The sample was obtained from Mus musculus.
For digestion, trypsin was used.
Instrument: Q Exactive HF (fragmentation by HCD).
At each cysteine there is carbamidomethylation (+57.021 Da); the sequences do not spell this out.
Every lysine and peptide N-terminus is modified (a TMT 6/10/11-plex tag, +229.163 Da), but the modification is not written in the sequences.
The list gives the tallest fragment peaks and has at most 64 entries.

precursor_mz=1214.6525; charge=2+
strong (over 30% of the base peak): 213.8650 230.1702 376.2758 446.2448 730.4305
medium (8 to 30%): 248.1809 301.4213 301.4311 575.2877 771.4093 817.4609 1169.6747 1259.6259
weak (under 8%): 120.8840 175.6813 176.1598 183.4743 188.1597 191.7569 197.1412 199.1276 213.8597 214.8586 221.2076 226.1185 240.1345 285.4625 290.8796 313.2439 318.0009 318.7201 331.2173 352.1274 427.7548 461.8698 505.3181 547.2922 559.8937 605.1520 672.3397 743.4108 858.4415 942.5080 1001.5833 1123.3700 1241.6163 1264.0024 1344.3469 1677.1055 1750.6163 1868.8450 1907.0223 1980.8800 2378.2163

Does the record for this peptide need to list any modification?
No, none.

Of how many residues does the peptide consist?
Its length is 20 residues.

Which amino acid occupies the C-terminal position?
K = lysine.

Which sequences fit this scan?
TDEPVSGATTAPAALSPQEK
Certainty: 99%
Alternative assignments: n/a

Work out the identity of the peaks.
376.2758 y1 +K, 505.3181 y2 +E, 730.4305 y4 +PQ, 817.4609 y5 +S, 1001.5833 y7 +AL, 1169.6747 y9 +PA, 331.2173 b1 +T, 446.2448 b2 +D, 575.2877 b3 +E, 672.3397 b4 +P, 771.4093 b5 +V, 858.4415 b6 +S, 1259.6259 b11, 1241.6163 b11-H2O, 547.2922 a3, 743.4108 a5, 240.1345 APA internal, 230.1702 cleaved tag